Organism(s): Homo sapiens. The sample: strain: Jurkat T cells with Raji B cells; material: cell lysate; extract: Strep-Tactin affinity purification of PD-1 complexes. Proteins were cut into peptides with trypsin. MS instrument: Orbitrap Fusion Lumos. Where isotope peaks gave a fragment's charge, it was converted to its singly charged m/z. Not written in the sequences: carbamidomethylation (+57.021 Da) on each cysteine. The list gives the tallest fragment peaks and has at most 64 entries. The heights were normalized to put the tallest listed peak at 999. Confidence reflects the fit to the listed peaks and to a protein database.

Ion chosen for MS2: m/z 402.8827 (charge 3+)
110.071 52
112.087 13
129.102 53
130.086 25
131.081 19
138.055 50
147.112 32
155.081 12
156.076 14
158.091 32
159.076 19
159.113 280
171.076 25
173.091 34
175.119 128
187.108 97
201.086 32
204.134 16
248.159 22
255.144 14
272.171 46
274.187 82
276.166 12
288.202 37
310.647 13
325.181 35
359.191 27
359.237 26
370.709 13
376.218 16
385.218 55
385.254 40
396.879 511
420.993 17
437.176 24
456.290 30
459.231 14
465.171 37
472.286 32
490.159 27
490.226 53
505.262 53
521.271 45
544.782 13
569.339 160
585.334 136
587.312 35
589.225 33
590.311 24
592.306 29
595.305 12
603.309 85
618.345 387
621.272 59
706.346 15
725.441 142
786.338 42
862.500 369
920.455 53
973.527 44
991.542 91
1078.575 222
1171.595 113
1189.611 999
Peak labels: 175.119 y1 +R | 272.171 y2 +P | 385.254 y3 +L | 472.286 y4 +S | 569.339 y5 +P | 725.441 y6 +R | 862.500 y7 +H | 991.542 y8 +E | 1078.575 y9 +S | 158.091 y1-17 | 255.144 y2-17 | 276.166 y5-18^2+ | 973.527 y8-18 | 465.171 b4-17 | 621.272 b5-17 | 310.647 b5-18^2+ | 459.231 b8-18^2+ | 396.879 precursor-18^3+ | 110.071 H immonium | 112.087 R-17 immonium
Top candidate: QSEHRPSLPR (99%)
Modified residues: none
Calculated monoisotopic mass: 1205.6265 Da
Precursor error: -0.2 ppm
Intensity explained: 38%
Bonds covered: 9 of 9
Stretches of unproven order: none